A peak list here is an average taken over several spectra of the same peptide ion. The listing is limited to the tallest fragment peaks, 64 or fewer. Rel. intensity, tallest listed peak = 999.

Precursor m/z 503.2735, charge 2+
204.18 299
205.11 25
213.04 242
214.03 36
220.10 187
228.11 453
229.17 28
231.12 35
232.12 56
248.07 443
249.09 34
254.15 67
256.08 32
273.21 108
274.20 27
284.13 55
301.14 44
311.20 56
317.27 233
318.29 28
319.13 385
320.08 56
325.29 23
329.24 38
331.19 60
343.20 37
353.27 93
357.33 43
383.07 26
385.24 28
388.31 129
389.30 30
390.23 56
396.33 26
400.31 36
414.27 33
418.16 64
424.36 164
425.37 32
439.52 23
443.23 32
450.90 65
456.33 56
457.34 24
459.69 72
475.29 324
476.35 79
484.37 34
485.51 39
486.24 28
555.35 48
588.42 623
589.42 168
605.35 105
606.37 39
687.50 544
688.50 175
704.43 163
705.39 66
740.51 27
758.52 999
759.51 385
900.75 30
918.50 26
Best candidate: SC(cam)AVLSAIGK
How sure: 0.99
Intensity explained: 65%
Bonds covered: 8 of 9
From protein: S-adenosylmethionine synthase (metK, P0A817)
Species: Escherichia coli
Peaks accounted for: 204.18 -> y_2+ | 220.10 -> a_2+ | 248.07 -> b_2+ | 301.14 -> b_3-H2O+ | 317.27 -> y_3+ | 319.13 -> b_3+ | 388.31 -> y_4+ | 389.30 -> y_4+ 13C | 390.23 -> a_4+ | 418.16 -> b_4+ | 475.29 -> y_5+ | 476.35 -> y_5+ 13C | 588.42 -> y_6+ | 589.42 -> y_6+ 13C | 687.50 -> y_7+ | 688.50 -> y_7+ 13C | 740.51 -> y_8-H2O+ | 758.52 -> y_8+ | 759.51 -> y_8+ 13C | 918.50 -> y_9+

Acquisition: Species of origin: Escherichia coli. Acquired with HCD fragmentation. Fragment tolerance: 0.5 m/z.